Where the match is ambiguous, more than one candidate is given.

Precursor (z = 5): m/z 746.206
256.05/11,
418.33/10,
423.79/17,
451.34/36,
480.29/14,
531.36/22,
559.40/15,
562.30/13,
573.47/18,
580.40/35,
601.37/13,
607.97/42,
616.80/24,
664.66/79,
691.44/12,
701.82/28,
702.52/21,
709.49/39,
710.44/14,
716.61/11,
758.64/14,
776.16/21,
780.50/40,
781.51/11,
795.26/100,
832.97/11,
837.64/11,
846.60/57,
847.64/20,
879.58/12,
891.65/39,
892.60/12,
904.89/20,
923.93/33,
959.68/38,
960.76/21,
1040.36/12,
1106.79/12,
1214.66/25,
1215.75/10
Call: (+304.21)-LISEVIGESLGIPM(+15.99)SVLM(+15.99)GANIASEVAEEK(+304.21) (fairly confident, 90%)
Modified residues: an iTRAQ 8-plex tag on the N-terminus, oxidation on M14, oxidation on M18 and an iTRAQ 8-plex tag on K30 | Share of listed intensity explained: 54% | Bond coverage: 13 of 29 | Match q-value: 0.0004 | Protein match: Glycerol-3-phosphate dehydrogenase [NAD(+)], cytoplasmic (Gpd1, O35077) | Location: 131-160 | Observed mass: 3725.994 Da
Assignments: {"418.33": "b1", "423.79": "b5++", "451.34": "y1", "531.36": "b2", "573.47": "b8++", "580.40": "y2", "691.44": "y3-H2O", "709.49": "y3", "710.44": "y3 M+1", "758.64": "b12++", "780.50": "y4", "781.51": "y4 M+1", "846.60": "b5", "847.64": "b5 M+1", "879.58": "y5", "891.65": "y14++", "923.93": "b15++", "959.68": "b6", "960.76": "b6 M+1", "1106.79": "y18++", "1214.66": "b9-H2O", "1215.75": "b9-H2O M+1"}

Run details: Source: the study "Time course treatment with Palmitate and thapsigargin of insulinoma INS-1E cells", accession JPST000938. Source organism: Rattus rattus. Sample details: material: INS-1E insulinoma cells; strain: INS-1E. The proteins had been digested by trypsin. Measured on LTQ Orbitrap Velos (CID). Fragment masses are of low resolution, good to about 0.5 m/z.